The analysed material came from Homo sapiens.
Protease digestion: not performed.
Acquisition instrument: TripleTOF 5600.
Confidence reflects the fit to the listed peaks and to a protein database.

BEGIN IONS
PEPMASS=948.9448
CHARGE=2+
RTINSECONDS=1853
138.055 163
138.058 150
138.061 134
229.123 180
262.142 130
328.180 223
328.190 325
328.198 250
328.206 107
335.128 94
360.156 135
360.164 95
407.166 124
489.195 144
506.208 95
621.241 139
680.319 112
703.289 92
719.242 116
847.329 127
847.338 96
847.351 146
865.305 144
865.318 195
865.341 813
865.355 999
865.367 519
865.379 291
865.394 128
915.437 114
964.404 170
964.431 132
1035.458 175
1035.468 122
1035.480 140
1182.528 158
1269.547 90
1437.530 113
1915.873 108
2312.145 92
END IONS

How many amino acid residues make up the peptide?
Length: 17 residues.

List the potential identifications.
#1 VLDVSNSFAVPFDEDDK (99%)

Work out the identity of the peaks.
262.142 y2, 506.208 y4, 621.241 y5, 865.355 y7, 964.431 y8, 1035.458 y9, 1182.528 y10, 1269.547 y11, 328.190 b3, 847.351 y7-H2O, 360.156 int PFD, 489.195 int PFDE